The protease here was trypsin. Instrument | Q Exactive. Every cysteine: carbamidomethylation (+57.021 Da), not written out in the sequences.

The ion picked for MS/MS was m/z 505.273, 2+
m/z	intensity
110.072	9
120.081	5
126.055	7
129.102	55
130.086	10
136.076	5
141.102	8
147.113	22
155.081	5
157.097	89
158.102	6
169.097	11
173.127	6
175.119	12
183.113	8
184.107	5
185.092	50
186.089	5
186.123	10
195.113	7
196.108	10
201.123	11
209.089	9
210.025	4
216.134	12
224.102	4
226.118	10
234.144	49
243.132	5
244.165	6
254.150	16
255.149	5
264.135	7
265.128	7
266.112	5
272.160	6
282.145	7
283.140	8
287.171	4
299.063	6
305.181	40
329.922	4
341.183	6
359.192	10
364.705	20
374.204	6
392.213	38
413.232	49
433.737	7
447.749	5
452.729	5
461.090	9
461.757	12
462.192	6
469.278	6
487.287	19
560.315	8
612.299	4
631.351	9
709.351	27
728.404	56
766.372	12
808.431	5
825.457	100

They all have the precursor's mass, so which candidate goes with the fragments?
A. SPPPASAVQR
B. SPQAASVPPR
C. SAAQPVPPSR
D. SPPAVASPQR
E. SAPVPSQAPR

SPPPASAVQR, labeled A. Count the b and y ions that match: 10 for A, 5 for B, 2 for C, 8 for D and 2 for E.

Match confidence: confident, 99%
Assigned peaks: 175.12 [y1] | 560.32 [y5] | 631.35 [y6] | 728.40 [y7] | 364.71 [y7²⁺] | 825.46 [y8] | 413.23 [y8²⁺] | 461.76 [y9²⁺] | 185.09 [b2] | 282.15 [b3] | 808.43 [y8-NH3] | 264.14 [b3-H2O] | 157.10 [a2] | 254.15 [a3] | 141.10 [int PA-CO] | 169.10 [int PA] | 195.11 [int PP] | 158.10 [a2+i]